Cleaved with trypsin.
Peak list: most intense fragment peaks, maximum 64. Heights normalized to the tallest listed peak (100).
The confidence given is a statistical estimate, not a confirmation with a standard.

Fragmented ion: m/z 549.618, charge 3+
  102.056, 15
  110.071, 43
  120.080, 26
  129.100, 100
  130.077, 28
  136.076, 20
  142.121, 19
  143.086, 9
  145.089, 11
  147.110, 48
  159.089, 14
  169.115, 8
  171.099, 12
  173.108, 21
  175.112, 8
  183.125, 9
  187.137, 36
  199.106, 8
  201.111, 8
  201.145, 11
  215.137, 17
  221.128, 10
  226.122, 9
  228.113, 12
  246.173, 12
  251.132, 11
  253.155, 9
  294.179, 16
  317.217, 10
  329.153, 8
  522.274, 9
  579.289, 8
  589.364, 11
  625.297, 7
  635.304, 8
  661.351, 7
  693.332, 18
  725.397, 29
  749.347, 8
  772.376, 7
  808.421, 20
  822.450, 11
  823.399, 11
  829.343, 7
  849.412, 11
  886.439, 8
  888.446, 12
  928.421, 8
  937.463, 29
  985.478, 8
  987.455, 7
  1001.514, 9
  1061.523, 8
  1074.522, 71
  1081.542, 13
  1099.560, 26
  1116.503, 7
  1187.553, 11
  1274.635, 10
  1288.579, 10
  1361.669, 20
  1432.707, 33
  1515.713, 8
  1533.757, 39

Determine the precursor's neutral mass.
1645.832 Da, the result of (m/z minus 1.00728) times 3.

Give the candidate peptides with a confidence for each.
  ITASSIHEFNTEAVK: 99%

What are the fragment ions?
- 102.056: immonium E
- 110.071: immonium H
- 120.080: immonium F
- 215.137: b2
- 317.217: y3
- 661.351: y6
- 808.421: y7
- 937.463: y8
- 1074.522: y9
- 1274.635: y11
- 1361.669: y12
- 1432.707: y13
- 1533.757: y14

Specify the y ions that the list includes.
y3, y6, y7, y8, y9, y11, y12, y13 and y14.

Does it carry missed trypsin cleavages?
Zero missed sites.

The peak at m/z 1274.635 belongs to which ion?
The ion observed at m/z 1274.635 is y11. It represents the last 11 residues (SIHEFNTEAVK), charge 1+.